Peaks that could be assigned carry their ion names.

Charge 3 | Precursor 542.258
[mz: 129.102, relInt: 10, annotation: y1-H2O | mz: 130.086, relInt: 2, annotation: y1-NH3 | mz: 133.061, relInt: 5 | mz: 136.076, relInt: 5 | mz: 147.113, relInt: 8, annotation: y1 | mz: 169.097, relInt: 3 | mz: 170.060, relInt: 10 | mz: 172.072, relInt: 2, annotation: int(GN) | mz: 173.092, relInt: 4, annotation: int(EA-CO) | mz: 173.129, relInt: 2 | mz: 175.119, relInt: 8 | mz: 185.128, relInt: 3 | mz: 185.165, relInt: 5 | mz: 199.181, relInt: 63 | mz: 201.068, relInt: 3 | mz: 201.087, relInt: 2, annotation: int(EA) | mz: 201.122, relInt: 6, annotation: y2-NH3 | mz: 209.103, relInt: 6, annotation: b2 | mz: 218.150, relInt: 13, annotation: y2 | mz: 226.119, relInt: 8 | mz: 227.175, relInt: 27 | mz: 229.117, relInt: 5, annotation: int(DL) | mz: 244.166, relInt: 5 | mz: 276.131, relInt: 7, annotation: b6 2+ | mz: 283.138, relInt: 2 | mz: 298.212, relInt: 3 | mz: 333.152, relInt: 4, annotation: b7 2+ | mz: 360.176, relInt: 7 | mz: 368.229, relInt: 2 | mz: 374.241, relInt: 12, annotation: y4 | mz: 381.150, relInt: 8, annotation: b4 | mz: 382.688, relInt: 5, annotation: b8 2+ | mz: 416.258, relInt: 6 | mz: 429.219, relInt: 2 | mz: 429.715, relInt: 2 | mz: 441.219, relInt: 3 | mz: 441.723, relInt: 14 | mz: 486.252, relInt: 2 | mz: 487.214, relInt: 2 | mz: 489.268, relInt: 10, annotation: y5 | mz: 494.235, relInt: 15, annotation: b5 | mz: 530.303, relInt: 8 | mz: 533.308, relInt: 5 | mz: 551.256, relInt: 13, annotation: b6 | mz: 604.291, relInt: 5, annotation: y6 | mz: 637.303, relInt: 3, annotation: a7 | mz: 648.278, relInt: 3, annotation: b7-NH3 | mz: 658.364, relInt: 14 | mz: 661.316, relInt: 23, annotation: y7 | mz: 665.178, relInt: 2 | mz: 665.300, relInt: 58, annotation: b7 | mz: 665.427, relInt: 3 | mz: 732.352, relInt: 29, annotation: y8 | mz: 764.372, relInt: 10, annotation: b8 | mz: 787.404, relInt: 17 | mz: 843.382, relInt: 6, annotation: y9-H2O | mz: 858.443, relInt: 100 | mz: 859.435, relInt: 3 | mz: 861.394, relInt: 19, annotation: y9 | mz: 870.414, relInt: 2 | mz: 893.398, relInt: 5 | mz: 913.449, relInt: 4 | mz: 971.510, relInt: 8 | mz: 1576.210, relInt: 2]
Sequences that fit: {"HAGDLGNVEAGDN(deam)GVAK": "99%"}
Molecular formula: C66H105N21O27 | Calculated mass: 1623.7489 Da | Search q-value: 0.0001 | From protein: Superoxide dismutase [Cu-Zn] (PSYICH_LOCUS7006, A0A9P0CWJ3) | Location: 80-96 | Organism: Psylliodes chrysocephalus | Order not fixed by the main ion series: H1-A2, G3-D4, G14-V15

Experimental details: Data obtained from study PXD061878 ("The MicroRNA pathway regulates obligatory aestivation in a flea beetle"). Taxonomy: Psylliodes chrysocephalus. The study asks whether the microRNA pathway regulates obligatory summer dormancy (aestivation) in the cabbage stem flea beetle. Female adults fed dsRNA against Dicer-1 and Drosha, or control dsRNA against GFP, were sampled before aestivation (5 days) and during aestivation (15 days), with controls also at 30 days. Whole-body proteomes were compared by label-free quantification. Sample conditions: material: whole body, adult females (pool of 4). Digest: trypsin. Acquisition: HCD on Q Exactive.